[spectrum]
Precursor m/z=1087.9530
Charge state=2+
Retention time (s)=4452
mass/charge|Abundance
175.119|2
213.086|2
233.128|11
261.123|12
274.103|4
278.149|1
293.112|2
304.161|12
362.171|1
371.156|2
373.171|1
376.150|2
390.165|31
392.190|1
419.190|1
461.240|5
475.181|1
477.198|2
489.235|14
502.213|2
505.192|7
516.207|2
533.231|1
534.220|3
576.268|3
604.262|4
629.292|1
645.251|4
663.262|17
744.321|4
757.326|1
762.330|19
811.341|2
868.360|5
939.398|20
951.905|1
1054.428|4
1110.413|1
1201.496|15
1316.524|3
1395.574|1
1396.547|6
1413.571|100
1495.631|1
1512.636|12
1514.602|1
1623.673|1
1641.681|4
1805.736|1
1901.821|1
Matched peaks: y1+ (175.119); int(DP) (213.086); int(PY-CO) (233.128); int(PY) (261.123); b3+ (274.103); int(YE) (293.112); y2+ (304.161); b4+ (371.156); int(DPY) (376.150); int(PYE) (390.165); y3+ (419.190); int(PDFD) (475.181); int(PYEV) (489.235); int(DPYE) (505.192); b5-H2O+ (516.207); y4+ (533.231); b5+ (534.220); b6-H2O+ (645.251); b6+ (663.262); b7-H2O+ (744.321); b7+ (762.330); y6+ (811.341); y7+ (868.360); y8+ (939.398); y9+ (1054.428); y10+ (1201.496); y11+ (1316.524); y12-H2O+ (1395.574); y12-NH3+ (1396.547); y12+ (1413.571); y13-NH3+ (1495.631); y13+ (1512.636); y14-H2O+ (1623.673); y14+ (1641.681)
Leading candidate: SADPYEVPDFDAGFMNDER
Reliability: 0.99
PTMs: none
Error: +0.7 ppm
Matched intensity: 92%
Bond coverage: 15 of 18
Source protein: Glucose-methanol-choline oxidoreductase N-terminal domain-containing protein (SMACR_06860, A0A8S8Z9Q7)
Protein positions: 437-455
Residues whose order the peaks leave open: S1-D3, F14-M15

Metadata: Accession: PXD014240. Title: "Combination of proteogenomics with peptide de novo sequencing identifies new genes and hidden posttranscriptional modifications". Species of origin: Sordaria macrospora. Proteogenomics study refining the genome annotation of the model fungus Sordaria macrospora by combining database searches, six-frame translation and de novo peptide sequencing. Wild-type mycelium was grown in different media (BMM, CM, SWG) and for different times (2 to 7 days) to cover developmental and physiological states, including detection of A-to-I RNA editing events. Proteolytic enzyme: trypsin.